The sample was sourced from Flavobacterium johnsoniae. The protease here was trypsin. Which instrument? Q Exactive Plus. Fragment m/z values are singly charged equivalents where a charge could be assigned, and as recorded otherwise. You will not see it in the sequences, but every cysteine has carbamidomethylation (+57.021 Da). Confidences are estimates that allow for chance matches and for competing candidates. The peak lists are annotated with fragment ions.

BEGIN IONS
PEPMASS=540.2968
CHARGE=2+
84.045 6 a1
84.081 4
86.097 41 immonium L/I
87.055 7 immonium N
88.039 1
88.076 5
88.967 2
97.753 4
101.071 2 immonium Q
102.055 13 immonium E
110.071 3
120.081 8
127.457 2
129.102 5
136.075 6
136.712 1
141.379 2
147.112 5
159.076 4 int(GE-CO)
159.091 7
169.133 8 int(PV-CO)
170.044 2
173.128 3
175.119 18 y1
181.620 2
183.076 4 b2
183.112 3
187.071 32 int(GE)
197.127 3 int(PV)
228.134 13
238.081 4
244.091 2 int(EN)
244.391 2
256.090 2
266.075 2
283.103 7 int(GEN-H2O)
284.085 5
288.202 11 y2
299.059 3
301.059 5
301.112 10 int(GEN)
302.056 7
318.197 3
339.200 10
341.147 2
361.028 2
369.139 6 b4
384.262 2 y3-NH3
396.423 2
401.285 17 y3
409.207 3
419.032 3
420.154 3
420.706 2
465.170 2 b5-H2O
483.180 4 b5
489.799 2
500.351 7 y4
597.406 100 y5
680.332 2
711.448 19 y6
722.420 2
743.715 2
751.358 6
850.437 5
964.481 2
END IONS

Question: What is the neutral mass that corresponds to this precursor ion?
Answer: From (m/z − 1.00728) × 2 we get 1078.579 Da.

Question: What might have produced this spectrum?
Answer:
  [-17.0265]-QAGENPVLIR [99%]

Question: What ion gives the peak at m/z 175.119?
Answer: The signal at m/z 175.119 corresponds to y1, namely the last residue (R), charge 1+.